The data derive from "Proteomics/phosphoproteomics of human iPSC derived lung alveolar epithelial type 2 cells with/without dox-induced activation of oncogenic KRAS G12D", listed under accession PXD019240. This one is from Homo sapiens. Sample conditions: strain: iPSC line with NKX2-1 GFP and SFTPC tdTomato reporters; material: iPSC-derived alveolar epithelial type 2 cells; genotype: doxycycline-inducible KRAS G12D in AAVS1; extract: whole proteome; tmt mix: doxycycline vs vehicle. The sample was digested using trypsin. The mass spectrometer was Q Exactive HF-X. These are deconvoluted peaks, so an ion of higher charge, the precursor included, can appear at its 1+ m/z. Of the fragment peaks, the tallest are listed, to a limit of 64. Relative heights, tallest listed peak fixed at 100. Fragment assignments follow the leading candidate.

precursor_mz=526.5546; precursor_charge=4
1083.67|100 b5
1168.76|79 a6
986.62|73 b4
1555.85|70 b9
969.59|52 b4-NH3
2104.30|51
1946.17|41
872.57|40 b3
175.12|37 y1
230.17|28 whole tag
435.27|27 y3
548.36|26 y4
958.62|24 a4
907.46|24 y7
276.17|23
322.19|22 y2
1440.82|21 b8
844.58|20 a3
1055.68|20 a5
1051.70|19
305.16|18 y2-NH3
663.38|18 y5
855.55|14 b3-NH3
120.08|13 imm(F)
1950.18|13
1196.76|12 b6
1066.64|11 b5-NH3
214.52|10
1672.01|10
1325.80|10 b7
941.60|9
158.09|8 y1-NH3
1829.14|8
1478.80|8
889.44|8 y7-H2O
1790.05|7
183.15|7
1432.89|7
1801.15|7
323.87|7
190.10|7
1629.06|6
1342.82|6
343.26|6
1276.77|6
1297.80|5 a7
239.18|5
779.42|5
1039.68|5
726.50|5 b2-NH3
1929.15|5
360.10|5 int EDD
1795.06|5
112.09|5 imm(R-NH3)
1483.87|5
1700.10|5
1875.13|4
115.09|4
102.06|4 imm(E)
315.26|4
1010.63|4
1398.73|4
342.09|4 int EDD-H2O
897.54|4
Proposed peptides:
- (+229.16)-RK(+229.16)ENPIEDDLIFR (prob. 0.99)
Chemical formula: C88[13C]8H157N23[15N]2O27
Monoisotopic mass: 2102.1890 Da
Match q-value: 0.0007
Source protein: Tripartite motif-containing protein 2 (TRIM2, Q9C040)
Precursor neutral mass: 2102.189 Da